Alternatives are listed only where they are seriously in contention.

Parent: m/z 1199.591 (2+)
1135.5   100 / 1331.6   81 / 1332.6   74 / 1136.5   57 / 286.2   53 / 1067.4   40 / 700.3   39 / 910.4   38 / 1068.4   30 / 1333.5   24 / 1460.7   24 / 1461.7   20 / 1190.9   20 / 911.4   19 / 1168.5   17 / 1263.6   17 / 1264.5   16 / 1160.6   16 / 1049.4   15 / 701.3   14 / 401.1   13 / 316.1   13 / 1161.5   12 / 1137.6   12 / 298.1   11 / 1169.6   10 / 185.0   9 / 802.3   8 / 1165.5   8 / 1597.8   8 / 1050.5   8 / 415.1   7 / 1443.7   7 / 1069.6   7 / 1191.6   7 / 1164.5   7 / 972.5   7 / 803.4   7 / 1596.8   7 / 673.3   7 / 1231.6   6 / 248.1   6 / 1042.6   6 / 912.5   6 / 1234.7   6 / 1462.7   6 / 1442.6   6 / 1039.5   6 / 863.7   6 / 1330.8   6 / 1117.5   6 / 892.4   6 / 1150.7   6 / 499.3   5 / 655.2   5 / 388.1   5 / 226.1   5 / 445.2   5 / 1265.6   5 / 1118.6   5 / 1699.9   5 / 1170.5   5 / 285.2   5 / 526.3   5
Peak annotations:
| m/z | ion |
|---|---|
| 185.0 | y1 |
| 286.2 | y2 |
| 298.1 | b3-18 |
| 316.1 | b3 |
| 401.1 | y3 |
| 415.1 | b4 |
| 499.3 | y4-17 |
| 526.3 | b5-18 |
| 655.2 | b6-18 |
| 673.3 | b6 |
| 700.3 | y6 |
| 701.3 | y6+i |
| 802.3 | b7 |
| 863.7 | y15^2 |
| 892.4 | y8-18 |
| 910.4 | y8 |
| 911.4 | y8+i |
| 1039.5 | a9 |
| 1049.4 | b9-18 |
| 1067.4 | b9 |
| 1068.4 | b9+i |
| 1117.5 | y10-18 |
| 1118.6 | y10-18+i |
| 1135.5 | y10 |
| 1136.5 | y10+i |
| 1164.5 | b10 |
| 1234.7 | y11 |
| 1263.6 | b11 |
| 1264.5 | b11+i |
| 1331.6 | y12 |
| 1332.6 | y12+i |
| 1442.6 | y13-18 |
| 1443.7 | y13-17 |
| 1460.7 | y13 |
| 1461.7 | y13+i |
| 1596.8 | y14 |
| 1597.8 | y14+i |
Putative peptide: VSEVEEEK(+8)EPVPQPLPSDDTR(+10)
Confidence: 99%
Elemental formula: C89[13C]12H162N20[15N]6O40; Calculated mass: 2397.1666 Da; Bond coverage: 13 of 20; Order taken from the database: V1-E3, P12-Q13, P14-L15, P16-D18

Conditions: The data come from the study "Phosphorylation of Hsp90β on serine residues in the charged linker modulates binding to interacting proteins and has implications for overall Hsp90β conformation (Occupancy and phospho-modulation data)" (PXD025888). Species sampled: Homo sapiens. MS/MS acquired on Orbitrap Fusion. Fragment tolerance: 0.5 m/z.